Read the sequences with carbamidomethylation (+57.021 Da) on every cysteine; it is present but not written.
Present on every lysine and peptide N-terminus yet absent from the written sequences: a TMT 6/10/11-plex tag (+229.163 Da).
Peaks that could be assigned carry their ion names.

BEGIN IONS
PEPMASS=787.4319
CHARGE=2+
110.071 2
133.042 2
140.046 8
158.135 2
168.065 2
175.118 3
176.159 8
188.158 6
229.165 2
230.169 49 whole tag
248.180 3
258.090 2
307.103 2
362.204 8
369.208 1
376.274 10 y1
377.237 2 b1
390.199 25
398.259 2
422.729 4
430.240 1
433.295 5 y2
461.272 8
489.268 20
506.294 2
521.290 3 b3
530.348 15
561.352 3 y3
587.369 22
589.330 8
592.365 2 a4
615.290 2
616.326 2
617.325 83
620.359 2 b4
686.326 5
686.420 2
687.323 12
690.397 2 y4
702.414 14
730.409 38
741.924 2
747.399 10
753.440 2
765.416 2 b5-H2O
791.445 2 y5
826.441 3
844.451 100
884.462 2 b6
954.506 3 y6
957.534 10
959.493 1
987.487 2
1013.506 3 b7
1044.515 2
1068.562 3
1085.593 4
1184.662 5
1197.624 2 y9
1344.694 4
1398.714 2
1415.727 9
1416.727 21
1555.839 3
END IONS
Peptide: FGSVYTEQGK
ID confidence: 0.90
Next best: none
PTMs: only the fixed ones; Chemical formula: C66[13C]8H114N14[15N]2O21; Precursor error: -3.9 ppm; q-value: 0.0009; From protein: Dolichyl-diphosphooligosaccharide--protein glycosyltransferase subunit STT3A (NEMVEDRAFT_v1g180767, A7RQD2); Precursor neutral mass: 1572.849 Da

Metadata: The sample under study is from Nematostella vectensis. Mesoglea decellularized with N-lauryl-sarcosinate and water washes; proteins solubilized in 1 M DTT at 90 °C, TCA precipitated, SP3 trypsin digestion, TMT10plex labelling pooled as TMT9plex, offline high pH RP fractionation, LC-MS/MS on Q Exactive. The sample: material: decellularized mesoglea (extracellular matrix). Proteolysis was carried out with trypsin. The peptides were measured on Q Exactive.